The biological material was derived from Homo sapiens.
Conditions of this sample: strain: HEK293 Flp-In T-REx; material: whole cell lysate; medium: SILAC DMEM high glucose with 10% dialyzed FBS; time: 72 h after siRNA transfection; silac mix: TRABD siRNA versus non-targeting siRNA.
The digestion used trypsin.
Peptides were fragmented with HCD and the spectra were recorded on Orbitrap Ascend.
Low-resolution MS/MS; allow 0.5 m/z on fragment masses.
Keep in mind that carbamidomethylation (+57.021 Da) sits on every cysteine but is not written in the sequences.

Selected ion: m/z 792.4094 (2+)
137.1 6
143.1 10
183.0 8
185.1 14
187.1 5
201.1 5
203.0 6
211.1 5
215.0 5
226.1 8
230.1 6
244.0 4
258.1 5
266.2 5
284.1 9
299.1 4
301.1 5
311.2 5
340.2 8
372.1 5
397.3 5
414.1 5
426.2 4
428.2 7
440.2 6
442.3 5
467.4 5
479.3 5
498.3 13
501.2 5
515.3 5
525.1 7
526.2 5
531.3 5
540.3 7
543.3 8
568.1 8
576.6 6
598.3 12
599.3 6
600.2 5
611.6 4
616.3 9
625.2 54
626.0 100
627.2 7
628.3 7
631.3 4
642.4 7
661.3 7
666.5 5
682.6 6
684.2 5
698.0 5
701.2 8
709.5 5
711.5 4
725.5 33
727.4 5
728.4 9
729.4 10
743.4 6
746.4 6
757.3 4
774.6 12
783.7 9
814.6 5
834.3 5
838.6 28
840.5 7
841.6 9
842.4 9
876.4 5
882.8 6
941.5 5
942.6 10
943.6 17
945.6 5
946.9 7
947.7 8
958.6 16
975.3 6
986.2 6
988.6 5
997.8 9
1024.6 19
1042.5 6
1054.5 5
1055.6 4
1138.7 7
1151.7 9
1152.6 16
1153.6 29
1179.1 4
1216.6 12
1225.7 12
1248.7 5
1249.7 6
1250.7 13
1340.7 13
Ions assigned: 284.1 y2 +EK[Label:13C(6)15N(2)]; 397.3 y3 +L; 498.3 y4 +T; 626.0 y6 +GA; 725.5 y7 +V; 838.6 y8 +I; 1024.6 y9 +W; 1138.7 y10 +N; 1225.7 y11 +S; 1340.7 y12 +D; 244.0 b3 +GSV; 746.4 b7; 958.6 b9 +IV; 137.1 y1-H2O; 266.2 y2-H2O; 226.1 b3-H2O; 428.2 b5-H2O; 543.3 b6-NH3; 728.4 b7-H2O; 842.4 b8-NH3; 941.5 b9-NH3; 783.7 precursor-H2O(2+)
Proposed peptides: {"GSVDSNWIVGATLEK[Label:13C(6)15N(2)]": "very strong"}
Mods: a heavy SILAC label on K15; Formula: C63[13C]6H110N16[15N]2O24; Share of listed intensity explained: 36%; Bonds covered: 10 of 14; Source protein: Mitochondrial import receptor subunit TOM40 homolog (TOMM40, O96008); Residues: 316-330; Neutral mass: 1582.804 Da; Stretches of unproven order: G1-V3, G10-A11, E14-K15